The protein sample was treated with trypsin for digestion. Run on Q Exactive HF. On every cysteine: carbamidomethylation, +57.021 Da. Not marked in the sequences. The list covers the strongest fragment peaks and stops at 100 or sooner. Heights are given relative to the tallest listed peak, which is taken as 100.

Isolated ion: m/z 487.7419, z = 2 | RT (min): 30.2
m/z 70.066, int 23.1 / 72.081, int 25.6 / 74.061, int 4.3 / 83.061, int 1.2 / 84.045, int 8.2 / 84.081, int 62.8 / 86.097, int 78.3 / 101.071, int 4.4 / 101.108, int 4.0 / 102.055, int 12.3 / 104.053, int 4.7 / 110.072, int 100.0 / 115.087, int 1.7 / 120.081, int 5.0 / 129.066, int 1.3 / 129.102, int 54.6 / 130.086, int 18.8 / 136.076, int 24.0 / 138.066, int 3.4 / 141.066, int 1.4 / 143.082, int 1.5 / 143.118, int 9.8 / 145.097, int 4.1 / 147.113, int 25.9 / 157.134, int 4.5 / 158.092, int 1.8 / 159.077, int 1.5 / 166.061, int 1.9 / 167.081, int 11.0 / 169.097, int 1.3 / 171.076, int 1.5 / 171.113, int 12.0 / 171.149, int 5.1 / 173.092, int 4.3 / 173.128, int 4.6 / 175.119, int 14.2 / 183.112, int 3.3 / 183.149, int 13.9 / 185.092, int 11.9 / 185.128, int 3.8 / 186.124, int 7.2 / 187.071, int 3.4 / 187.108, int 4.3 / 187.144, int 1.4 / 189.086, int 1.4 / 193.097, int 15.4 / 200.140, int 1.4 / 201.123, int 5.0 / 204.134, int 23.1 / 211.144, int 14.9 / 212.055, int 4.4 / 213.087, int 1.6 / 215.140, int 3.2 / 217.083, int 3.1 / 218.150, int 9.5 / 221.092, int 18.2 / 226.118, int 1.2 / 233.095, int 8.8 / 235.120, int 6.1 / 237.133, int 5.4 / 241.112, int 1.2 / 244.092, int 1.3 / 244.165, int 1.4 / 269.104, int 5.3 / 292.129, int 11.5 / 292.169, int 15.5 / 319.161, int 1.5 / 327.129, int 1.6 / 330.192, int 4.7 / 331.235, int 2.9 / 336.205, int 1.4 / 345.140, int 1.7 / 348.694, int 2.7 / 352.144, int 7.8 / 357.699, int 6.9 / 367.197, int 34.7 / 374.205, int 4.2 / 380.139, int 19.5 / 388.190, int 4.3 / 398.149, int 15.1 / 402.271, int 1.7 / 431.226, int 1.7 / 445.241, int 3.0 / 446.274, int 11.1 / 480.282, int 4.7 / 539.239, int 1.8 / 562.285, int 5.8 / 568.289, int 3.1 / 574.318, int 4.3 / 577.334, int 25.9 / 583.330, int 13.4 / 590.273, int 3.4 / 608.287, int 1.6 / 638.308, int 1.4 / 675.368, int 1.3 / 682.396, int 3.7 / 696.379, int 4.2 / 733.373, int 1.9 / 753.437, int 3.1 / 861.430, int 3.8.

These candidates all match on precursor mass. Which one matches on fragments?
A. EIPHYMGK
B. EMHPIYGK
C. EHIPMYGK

B = EMHPIYGK. Matched b and y ions stand at 2 for A, 8 for B and 4 for C.

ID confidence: near certain
Fragment annotation:
110.072 H immonium
86.097 L/I immonium
84.081 K-NH3 immonium
129.102 y1-H2O+
367.197 y3+
147.113 y1+
577.334 y5+
136.076 Y immonium
70.066 P immonium
204.134 y2+
380.139 b3-H2O+
130.086 y1-NH3+
221.092 int YG
193.097 int YG-CO
398.149 b3+
211.144 int PI
183.149 int PI-CO
102.055 a1+
233.095 a2+
84.045 E-H2O immonium
186.124 y2-H2O+
357.699 y6++
235.120 int HP
269.104 int MH
480.282 y4+
104.053 M immonium
187.108 y2-NH3+
374.205 int PIY
101.108 K immonium
590.273 b5-H2O+
431.226 int PIYG
608.287 b5+
241.112 int MH-CO